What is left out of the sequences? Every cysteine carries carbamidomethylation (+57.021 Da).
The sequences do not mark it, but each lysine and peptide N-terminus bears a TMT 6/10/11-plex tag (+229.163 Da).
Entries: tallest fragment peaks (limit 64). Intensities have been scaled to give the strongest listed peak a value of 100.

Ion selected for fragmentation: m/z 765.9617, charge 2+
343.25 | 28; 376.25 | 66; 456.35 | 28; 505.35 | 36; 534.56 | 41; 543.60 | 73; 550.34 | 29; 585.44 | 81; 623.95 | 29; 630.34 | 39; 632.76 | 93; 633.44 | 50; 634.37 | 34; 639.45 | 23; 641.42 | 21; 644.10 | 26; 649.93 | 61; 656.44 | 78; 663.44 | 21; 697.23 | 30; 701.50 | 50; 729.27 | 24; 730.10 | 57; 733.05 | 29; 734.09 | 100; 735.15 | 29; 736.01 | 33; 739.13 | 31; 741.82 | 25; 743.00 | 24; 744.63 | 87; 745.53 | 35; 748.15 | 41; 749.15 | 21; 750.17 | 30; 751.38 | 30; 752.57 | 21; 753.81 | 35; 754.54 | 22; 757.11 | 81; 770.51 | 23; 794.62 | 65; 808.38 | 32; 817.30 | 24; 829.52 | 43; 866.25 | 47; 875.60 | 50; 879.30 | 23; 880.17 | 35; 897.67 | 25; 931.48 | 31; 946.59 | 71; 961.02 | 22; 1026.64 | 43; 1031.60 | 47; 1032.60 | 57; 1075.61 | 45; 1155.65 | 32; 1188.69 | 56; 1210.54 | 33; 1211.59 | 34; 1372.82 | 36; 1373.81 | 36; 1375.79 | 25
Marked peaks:
m/z 343.25: b1
m/z 376.25: y1
m/z 456.35: b2
m/z 505.35: y2
m/z 585.44: b3
m/z 656.44: b4
m/z 757.11: p-H2O^2
m/z 875.60: y5
m/z 897.67: b6
m/z 946.59: y6
m/z 1026.64: b7
m/z 1075.61: y7
m/z 1155.65: b8
m/z 1188.69: y8
Interpretation: LLEALQEEK (0.99)
Formula: C63[13C]8H121N13[15N]2O21 | Protein: Centrosomal protein of 63 kDa (CEP63, Q96MT8) | Taxon: Homo sapiens

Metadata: The material is from Homo sapiens. The sample: run type: fraction series; strain: Jurkat; material: cells; health: T-cell acute lymphoblastic leukemia cell line; time: 4 hours; tmt channels: vehicle (DMSO) x3, ALV1 1 µM, ALV2 1 µM; fraction: 8. The protease here was trypsin. Spectra from Orbitrap Fusion Lumos, fragmentation method CID. Fragment m/z values are accurate only to about 0.5.